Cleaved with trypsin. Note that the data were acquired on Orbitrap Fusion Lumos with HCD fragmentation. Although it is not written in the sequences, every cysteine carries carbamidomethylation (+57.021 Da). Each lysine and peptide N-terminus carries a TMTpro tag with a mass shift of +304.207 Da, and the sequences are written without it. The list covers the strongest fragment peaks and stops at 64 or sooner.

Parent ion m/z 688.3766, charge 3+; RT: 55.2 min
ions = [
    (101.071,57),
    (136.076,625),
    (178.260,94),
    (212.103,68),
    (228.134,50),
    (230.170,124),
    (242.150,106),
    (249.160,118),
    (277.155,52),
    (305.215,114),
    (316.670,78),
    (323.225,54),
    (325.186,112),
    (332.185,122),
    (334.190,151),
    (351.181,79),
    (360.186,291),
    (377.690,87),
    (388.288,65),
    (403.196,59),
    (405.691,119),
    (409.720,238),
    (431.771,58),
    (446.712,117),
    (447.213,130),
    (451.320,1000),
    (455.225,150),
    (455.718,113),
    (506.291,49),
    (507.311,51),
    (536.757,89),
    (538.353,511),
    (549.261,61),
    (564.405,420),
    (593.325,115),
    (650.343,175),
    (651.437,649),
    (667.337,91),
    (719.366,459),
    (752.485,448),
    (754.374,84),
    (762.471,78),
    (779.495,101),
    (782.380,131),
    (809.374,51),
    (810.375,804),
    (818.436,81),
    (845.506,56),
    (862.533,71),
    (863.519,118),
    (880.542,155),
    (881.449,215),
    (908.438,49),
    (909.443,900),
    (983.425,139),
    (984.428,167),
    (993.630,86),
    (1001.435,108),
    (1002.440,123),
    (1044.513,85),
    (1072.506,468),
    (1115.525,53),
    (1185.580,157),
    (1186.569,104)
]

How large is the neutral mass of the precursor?
In daltons, 2062.108, from (m/z − 1.00728) × 3.

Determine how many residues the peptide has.
Length: 13 residues.

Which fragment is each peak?
101.071  imm. Q
305.215  cleaved tag
451.320  y(1)
507.311  b(2)
538.353  y(2)
651.437  y(3)
667.337  b(3)
754.374  b(4)
762.471  y(4)-NH3
779.495  y(4)
983.425  b(6)-H2O
984.428  b(6)-H2O M+1
1001.435  b(6)
1002.440  b(6) M+1

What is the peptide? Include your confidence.
* TTCSCSLAVQLSK, probability 99%
Probably mixed in: GSGSGCVYLQTSLK/3 at m/z 689.05, with b(3) 506.291, y(2) 564.405, b(4) 593.325, b(5) 650.343, y(4) 752.485, b(6) 810.375, y(5) 880.542, b(7) 909.443, y(6) 993.630, b(8) 1072.506